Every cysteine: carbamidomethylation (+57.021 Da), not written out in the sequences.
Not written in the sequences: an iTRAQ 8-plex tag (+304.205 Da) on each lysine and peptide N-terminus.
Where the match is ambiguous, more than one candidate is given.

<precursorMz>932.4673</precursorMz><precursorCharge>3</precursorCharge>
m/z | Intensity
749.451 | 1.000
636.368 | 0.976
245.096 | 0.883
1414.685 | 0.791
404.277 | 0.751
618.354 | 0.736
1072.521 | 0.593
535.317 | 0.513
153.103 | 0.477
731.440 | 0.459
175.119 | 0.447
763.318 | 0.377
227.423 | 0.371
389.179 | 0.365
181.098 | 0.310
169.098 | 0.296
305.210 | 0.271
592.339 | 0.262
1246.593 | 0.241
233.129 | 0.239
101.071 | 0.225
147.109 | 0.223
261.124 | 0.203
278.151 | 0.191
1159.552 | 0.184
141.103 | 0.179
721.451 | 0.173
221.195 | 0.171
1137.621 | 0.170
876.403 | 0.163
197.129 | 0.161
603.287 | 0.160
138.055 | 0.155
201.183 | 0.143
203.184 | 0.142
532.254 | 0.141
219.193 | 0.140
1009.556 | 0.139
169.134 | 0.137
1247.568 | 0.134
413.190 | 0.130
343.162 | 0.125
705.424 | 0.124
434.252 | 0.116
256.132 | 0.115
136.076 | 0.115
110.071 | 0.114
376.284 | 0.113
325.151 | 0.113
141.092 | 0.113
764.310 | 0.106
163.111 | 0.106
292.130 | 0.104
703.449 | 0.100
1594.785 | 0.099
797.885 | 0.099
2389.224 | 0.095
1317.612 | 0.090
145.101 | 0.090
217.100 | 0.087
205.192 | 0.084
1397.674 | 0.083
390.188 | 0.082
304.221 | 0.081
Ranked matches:
  VMTIPYQPM[Oxidation]PASSPVICAGGQDR, probability 99%
Modifications: oxidation on M9; Share of listed intensity explained: 71%; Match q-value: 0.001; Measured neutral mass: 2794.380 Da; Order not shown by the fragments: P5-Y6, P8-M9, P14-V15, G19-D22
Assignments: imm Q = 101.071; imm Y = 136.076; internal PA-CO = 141.103; internal PA = 169.098; internal PV-CO = 169.134; y1 = 175.119; internal PV = 197.129; internal PM[Oxidation]-CO = 217.100; internal PY-CO = 233.129; internal PM[Oxidation] = 245.096; internal PY = 261.124; internal YQ = 292.130; whole tag = 305.210; internal PASS = 343.162; a1 = 376.284; internal PYQ = 389.179; b1 = 404.277; y5 = 532.254; b2 = 535.317; y6 = 603.287; b3-H2O = 618.354; b3 = 636.368; b4-H2O = 731.440; b4 = 749.451; y7 = 763.318; y8 = 876.403; b6 = 1009.556; y10 = 1072.521; b7 = 1137.621; y11 = 1159.552; y12 = 1246.593; y13 = 1317.612; y14-NH3 = 1397.674; y14 = 1414.685

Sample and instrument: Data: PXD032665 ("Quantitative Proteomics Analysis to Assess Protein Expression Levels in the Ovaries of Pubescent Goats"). Sample species: Capra hircus. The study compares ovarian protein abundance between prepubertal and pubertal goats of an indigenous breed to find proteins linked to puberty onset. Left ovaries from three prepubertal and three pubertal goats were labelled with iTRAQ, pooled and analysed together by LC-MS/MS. Conditions of this sample: strain: Anhui white goat; material: ovary; itraq mix: prepubertal and pubertal ovaries. Protein digestion was performed with trypsin. Tandem mass spectra were obtained on Q Exactive HF.